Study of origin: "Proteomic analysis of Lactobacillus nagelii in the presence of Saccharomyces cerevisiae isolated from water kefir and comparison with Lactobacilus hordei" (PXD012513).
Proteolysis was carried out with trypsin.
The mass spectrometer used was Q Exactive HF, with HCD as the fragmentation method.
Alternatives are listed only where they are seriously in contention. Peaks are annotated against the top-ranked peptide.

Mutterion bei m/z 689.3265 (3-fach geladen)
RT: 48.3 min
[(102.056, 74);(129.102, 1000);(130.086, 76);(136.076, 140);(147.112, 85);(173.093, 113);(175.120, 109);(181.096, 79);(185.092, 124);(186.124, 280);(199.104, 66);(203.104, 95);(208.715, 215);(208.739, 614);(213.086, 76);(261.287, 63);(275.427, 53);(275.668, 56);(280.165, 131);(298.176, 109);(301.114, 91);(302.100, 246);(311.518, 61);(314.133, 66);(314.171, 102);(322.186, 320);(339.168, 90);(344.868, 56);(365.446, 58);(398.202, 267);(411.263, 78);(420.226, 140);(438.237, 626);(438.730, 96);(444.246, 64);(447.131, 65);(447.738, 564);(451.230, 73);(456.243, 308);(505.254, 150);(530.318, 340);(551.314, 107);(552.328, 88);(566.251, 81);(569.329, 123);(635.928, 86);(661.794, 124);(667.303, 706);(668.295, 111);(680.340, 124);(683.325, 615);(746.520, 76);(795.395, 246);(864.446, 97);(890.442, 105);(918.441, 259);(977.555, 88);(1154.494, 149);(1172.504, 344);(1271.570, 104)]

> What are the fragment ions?
175.120 → y1 +R
322.186 → y2 +F
451.230 → y3 +E
566.251 → y4 +D
667.303 → y5 +T
795.395 → y6 +K
398.202 → y6^2+
447.738 → y7^2+ +V
505.254 → y8^2+ +D
918.441 → y15^2+
1172.504 → b10
1271.570 → b11 +V
438.730 → y7-H2O^2+
213.086 → b2-H2O
314.133 → b3-H2O
1154.494 → b10-H2O
102.056 → a1
203.104 → a2
683.325 → precursor-H2O^3+
444.246 → internal DVKT

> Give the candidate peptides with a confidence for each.
ETTEERPVDDVKTDEFR (99%)

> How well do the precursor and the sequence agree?
Error -1.1 ppm vs. calculated m/z 689.3273.

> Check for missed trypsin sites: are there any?
1, located after K12.

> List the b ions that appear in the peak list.
b10 and b11.

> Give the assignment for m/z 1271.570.
The ion b11 accounts for m/z 1271.570: the first 11 residues (ETTEERPVDDV), charge 1+.